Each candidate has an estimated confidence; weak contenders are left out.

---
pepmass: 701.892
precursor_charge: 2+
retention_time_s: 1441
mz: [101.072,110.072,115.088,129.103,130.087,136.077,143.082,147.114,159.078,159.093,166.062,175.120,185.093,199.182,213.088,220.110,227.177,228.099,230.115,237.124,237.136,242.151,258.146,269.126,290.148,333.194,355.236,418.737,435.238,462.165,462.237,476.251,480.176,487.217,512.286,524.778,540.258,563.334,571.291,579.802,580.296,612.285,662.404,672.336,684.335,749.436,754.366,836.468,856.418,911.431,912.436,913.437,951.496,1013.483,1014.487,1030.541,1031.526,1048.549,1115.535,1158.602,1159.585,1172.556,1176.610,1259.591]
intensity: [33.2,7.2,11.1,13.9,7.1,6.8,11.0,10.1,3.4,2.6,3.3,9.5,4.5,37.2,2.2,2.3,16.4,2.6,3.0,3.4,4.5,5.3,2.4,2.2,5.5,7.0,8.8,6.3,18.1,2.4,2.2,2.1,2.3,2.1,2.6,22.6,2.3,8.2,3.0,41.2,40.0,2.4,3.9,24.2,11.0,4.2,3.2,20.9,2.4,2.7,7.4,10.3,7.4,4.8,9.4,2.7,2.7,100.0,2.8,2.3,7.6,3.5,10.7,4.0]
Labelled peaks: 101.072 Q immonium | 136.077 Y immonium | 175.120 y1 | 185.093 PD-CO internal | 199.182 a2 | 213.088 PD internal | 227.177 b2 | 242.151 IQ internal | 355.236 b3 | 418.737 y7++ | 435.238 y3 | 476.251 y8++ | 524.778 y9++ | 563.334 y4 | 579.802 y10-H2O++ | 580.296 y10-NH3++ | 662.404 y5 | 749.436 y6 | 836.468 y7 | 951.496 y8 | 1030.541 y9-H2O | 1031.526 y9-NH3 | 1048.549 y9 | 1158.602 y10-H2O | 1159.585 y10-NH3 | 1176.610 y10
Shortlist:
#1 LIQPDSSVKPYR, 0.99
Modifications: none
Elemental formula: C63H103N17O19
Theoretical neutral mass: 1401.7616 Da
Bonds covered: 9 of 11
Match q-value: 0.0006
Species: Homo sapiens
Specificity: one end was not made by the enzyme
Order not fixed by the main ion series: P10-Y11

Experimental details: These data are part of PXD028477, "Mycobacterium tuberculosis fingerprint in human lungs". Species listed for the study: Homo sapiens and Mycobacterium tuberculosis H37Rv. Experimental condition: material: exhaled breath condensate; extract: total protein, trypsin digest. Proteins were proteolysed with trypsin. Recorded on Q Exactive HF-X.